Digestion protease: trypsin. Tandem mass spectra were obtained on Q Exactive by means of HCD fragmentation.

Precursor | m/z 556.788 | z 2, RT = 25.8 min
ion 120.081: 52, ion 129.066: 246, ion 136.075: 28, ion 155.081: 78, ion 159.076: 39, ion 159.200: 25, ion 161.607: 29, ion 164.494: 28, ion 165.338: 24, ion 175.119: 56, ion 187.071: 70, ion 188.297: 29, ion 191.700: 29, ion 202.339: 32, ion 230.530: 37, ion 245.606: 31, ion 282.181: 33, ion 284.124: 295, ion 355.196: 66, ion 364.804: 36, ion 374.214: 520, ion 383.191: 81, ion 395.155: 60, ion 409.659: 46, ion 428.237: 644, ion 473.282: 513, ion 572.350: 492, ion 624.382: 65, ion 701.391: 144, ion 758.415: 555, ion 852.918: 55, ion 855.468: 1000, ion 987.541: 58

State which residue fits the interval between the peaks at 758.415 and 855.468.
The separation is 97.053, consistent with proline (P) at residue mass 97.053.

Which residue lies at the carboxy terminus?
It is arginine (R).

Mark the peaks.
mz,ion
855.47,y9
428.24,y9++
758.42,y8
374.21,y4
473.28,y5
572.35,y6
284.12,int. EPG
129.07,b2
701.39,y7
383.19,int. PGEV
155.08,int. PG
187.07,int. GE
175.12,y1
159.08,int. GE-CO

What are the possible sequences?
1) GAEPGEVVAAGR | 99%